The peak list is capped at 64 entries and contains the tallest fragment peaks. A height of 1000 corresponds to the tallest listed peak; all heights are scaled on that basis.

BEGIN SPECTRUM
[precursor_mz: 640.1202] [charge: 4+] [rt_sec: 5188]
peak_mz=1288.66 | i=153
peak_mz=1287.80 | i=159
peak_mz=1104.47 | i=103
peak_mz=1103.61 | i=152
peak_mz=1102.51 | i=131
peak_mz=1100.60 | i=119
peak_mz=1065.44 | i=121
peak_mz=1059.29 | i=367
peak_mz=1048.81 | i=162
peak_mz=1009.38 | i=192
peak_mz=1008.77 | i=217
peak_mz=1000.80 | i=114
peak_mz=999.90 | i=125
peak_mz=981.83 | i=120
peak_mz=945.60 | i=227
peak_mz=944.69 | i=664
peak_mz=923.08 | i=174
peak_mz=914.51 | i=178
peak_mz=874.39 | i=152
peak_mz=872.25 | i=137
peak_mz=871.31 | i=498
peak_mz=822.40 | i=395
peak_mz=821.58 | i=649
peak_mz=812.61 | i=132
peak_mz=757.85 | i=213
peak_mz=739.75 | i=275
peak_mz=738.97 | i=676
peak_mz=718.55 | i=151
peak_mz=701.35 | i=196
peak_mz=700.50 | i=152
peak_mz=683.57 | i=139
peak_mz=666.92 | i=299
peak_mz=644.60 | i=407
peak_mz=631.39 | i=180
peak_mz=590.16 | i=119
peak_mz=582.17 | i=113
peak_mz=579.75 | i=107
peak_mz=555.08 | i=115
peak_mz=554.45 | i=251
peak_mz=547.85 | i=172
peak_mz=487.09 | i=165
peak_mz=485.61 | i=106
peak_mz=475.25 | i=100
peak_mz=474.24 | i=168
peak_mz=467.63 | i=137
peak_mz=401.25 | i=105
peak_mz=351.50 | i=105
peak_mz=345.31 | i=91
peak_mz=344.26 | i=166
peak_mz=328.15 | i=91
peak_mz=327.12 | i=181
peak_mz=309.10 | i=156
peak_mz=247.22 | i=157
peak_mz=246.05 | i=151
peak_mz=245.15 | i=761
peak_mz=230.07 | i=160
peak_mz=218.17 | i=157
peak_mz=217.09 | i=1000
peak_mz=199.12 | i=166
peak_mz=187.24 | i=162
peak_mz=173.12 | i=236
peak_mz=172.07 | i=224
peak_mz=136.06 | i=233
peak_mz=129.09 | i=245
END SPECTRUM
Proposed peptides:
- MLVPTQFVGAIIGKEGATIRNITK, 99%
Mods: none; Molecular formula: C115H197N31O32S; Precursor error: +2.2 ppm; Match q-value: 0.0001; Neutral mass: 2556.452 Da
Peak labels: y(1)-H2O+ (129.09) | a(2)+ (217.09) | y(2)-H2O+ (230.07) | b(2)+ (245.15) | b(3)+ or y(3)-NH3+ (344.26) | y(5)+ (631.39) | y(12)++ (644.60) | y(13)++ (701.35) | y(21)+++ (738.97) | y(14)++ (757.85) | b(16)-H2O++ or y(16)-H2O++ (812.61) | y(16)++ or b(16)++ (821.58) | y(17)++ (871.31) | y(18)++ (944.69) | y(19)++ (1008.77) | y(20)++ (1059.29) | y(10)+ (1102.51) | y(12)+ (1287.80) | y(12)+ iso1 (1288.66)

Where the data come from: organism=Xenopus laevis. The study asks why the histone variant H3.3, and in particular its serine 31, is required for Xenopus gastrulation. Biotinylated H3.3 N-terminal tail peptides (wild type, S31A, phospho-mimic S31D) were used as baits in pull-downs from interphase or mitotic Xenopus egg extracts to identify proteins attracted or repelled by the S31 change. Sample details: material: egg extract; extract: biotinylated H3.3 N-terminal tail peptide pull-down, streptavidin beads. The sample was digested using trypsin. The instrument was Orbitrap Fusion, and the fragmentation method was HCD. Fragment m/z values are accurate only to about 0.5.